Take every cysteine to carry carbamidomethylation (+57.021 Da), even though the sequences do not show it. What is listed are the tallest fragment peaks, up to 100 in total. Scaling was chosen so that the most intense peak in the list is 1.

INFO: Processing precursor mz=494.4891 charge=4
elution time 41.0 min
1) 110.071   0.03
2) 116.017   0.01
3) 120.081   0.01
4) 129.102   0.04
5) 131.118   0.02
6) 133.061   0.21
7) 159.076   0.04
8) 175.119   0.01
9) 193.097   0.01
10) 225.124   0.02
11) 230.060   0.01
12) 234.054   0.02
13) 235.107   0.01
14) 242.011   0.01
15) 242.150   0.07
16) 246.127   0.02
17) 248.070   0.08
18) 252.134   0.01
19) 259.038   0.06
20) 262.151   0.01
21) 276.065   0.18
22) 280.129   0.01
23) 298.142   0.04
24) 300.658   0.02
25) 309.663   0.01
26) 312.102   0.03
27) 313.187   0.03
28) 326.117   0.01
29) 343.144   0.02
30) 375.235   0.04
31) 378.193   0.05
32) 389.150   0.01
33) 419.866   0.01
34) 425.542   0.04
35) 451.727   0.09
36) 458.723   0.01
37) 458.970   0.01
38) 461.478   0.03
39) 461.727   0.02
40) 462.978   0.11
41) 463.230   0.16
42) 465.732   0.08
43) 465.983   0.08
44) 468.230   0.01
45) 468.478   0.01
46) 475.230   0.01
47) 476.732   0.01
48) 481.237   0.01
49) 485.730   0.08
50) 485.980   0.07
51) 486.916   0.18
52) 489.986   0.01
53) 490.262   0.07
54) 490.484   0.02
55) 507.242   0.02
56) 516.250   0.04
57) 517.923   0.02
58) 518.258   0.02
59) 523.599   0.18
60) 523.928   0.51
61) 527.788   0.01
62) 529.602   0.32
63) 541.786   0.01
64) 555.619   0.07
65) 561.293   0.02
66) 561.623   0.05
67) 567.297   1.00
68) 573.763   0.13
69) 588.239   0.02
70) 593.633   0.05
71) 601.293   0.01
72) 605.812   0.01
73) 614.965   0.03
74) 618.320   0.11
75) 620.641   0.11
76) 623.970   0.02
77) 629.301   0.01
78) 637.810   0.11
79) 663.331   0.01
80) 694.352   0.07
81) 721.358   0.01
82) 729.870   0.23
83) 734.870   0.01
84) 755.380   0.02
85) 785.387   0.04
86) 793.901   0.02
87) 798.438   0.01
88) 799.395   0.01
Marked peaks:
110.071,H immonium
120.081,F immonium
175.119,y1
242.150,int(LQ)
248.070,a2
262.151,y2
276.065,b2
300.658,y5-H2O++
309.663,y5++
313.187,int(LQA)
375.235,y3
378.193,y6++
389.150,b3
425.542,y10+++
451.727,y7++
465.732,y15++++
465.983,y15++++ iso1
486.916,y12+++
489.986,precursor-H2O++++
490.262,y4
507.242,y8-H2O++
516.250,y8++
529.602,y13+++
567.297,y14+++
573.763,y9++
588.239,b5
601.293,y5-NH3
618.320,y5
620.641,y15+++
629.301,y10-NH3++
637.810,y10++
694.352,y11++
721.358,y12-NH3++
729.870,y12++
755.380,y6
785.387,y13-NH3++
793.901,y13++
Possible identities:
1. DCLQALKDEFHQDLSR, 99%
Matched intensity: 60% | Precursor neutral mass: 1973.927 Da

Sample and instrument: Ions fragmented via HCD. The peptides are synthetic standards.